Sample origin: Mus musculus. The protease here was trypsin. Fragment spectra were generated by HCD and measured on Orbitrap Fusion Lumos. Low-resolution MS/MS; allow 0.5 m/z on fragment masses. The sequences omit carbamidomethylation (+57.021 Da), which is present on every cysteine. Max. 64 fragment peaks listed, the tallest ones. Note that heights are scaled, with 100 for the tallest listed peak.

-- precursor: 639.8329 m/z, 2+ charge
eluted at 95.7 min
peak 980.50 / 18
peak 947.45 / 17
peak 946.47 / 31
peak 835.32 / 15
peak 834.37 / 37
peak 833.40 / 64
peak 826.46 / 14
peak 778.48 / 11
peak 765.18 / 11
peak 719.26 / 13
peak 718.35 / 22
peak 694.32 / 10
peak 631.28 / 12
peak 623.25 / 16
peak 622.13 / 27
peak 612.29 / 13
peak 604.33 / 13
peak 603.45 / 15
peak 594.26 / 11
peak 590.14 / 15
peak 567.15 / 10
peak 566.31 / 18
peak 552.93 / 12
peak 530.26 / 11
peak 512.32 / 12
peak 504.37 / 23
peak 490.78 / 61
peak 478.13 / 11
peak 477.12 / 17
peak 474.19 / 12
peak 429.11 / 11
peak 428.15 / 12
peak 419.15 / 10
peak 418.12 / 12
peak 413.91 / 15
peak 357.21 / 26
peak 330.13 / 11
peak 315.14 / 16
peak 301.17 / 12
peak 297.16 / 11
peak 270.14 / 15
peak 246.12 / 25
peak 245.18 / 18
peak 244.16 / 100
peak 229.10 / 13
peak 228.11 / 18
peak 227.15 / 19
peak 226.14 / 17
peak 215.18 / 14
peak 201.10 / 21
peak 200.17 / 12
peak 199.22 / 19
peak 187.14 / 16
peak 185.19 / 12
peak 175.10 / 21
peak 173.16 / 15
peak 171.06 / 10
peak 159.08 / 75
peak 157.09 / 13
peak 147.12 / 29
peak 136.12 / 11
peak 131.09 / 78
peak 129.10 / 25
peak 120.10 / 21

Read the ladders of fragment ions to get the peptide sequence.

Precursor (2+) at m/z 639.8329: neutral mass 1277.651 Da.

y ladder, read from the C-terminal end, beginning with water plus a proton (19.018):
y1 147.12: +128.10 = K/Q
y2 244.16: +97.04 = P
y3 357.21: +113.05 = L/I
y4 504.37: +147.16 = F
y5 603.45: +99.08 = V
y6 718.35: +114.90 = D
y7 833.40: +115.05 = D
y8 946.47: +113.07 = L/I
From the final y ion to the whole peptide (MH+): 332.19 = an unresolved gap

b-ion series, N-terminus onward, starting at 1.007 (a proton):
b2 159.08: +158.07 = a gap that fits A + S, or G + T (order open)
b3 246.12: +87.04 = S

Between the cleavages of b 246.12 and y 946.47, by the precursor mass: 87.08 = S

From these steps alone: [158.07 Da]SSLDDVFLP(K/Q). L is written for L/I.

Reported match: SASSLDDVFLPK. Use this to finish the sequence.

The gap of 158.07 is SA, calculated 158.069.
Total: 1277.650 Da calculated, 1277.651 Da from the precursor.

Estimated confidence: near certain
Annotated peaks:
  147.12 y1
  244.16 y2
  357.21 y3
  504.37 y4
  603.45 y5
  718.35 y6
  833.40 y7
  946.47 y8
  159.08 b2
  246.12 b3
  129.10 y1-H2O
  226.14 y2-H2O
  227.15 y2-NH3
  315.14 b4-H2O
  428.15 b5-H2O
  131.09 a2
  120.10 Imm-F
  719.26 y6 iso1
  834.37 y7 iso1
  947.45 y8 iso1